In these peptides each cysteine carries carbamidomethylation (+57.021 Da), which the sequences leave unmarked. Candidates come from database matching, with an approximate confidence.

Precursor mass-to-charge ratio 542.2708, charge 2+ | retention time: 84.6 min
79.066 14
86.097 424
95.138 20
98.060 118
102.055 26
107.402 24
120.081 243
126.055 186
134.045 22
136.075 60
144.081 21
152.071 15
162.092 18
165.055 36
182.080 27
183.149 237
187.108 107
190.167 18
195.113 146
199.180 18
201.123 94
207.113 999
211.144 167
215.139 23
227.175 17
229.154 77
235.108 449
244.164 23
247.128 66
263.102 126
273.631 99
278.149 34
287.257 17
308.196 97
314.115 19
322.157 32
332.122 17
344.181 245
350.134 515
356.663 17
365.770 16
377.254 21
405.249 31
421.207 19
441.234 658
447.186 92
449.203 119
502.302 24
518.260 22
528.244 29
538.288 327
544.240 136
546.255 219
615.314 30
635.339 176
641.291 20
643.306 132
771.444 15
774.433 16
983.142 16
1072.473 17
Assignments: {"y1": 134.045, "y2": 247.128, "y3": 344.181, "y4": 441.234, "y5": 538.288, "y6": 635.339, "b2": 235.108, "b3": 350.134, "b4": 449.203, "b5": 546.255, "b6": 643.306, "b3-H2O": 332.122, "b5-H2O": 528.244, "a2": 207.113, "a4": 421.207, "a5": 518.260, "a6": 615.314, "PI-CO internal": 183.149, "PP internal": 195.113, "PI internal": 211.144, "FD internal": 263.102, "PPI internal": 308.196, "PPPI internal": 405.249, "PPPPI internal": 502.302, "L/I immonium": 86.097, "F immonium": 120.081}
Likeliest peptide: SFDVPPPPID
Conf.: confident, 99%
Elemental formula: C51H74N10O16
Share of listed intensity explained: 79%
Bonds covered: 8 of 9
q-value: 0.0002
Protein match: Phosphoglycerate mutase 1 (GPM1, P00950)
Organism: Saccharomyces cerevisiae
Observed mass: 1082.527 Da
Termini: one end was not made by the enzyme

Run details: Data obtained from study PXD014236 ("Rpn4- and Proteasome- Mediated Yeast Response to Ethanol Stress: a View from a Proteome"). The sample derives from Saccharomyces cerevisiae. Cells lysed by sonication in ProteaseMAX, reduced, alkylated, trypsin digested, desalted on Oasis HLB. Nano LC C18 (120 min gradient) on Q Exactive HF, DDA top 15. Conditions of this sample: medium: YPD. The peptides result from digestion with trypsin. Spectra were acquired on Q Exactive HF.